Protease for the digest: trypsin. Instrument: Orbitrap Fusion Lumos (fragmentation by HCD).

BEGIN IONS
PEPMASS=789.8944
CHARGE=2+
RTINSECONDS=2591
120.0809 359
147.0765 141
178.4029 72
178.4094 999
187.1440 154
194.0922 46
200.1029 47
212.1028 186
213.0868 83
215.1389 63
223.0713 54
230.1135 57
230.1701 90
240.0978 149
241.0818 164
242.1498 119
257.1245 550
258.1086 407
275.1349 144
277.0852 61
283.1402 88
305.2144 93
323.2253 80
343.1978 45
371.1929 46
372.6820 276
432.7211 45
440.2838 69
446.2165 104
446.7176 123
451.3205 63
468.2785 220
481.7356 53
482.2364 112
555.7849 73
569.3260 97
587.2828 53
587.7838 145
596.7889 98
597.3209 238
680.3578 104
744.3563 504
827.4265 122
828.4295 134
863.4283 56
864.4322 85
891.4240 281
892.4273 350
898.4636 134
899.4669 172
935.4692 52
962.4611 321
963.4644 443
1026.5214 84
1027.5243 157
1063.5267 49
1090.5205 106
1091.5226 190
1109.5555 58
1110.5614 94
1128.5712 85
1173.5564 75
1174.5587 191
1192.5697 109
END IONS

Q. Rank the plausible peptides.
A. (+304.21)-YEM(+15.99)FAQTLQQ [very strong, 99%]

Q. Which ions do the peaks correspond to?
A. 120.0809 = immonium F, 147.0765 = y1, 257.1245 = y2-H2O, 258.1086 = y2-NH3, 275.1349 = y2, 305.2144 = cleaved tag, 343.1978 = internal-QTL, 371.1929 = y3-NH3, 440.2838 = a1, 468.2785 = b1, 569.3260 = a2, 597.3209 = b2, 680.3578 = b3-CH4SO, 744.3563 = b3, 827.4265 = b4-CH4SO, 863.4283 = a4, 891.4240 = b4, 898.4636 = b5-CH4SO, 962.4611 = b5, 1026.5214 = b6-CH4SO, 1090.5205 = b6, 1173.5564 = b7-H2O

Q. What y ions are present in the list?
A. y1 and y2.

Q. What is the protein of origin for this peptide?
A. Transitional endoplasmic reticulum ATPase (VCP, P55072), residues 755 to 764.

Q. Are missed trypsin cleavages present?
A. No, none.

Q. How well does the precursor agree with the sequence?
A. m/z (calc) = 789.8933; error = +1.4 ppm.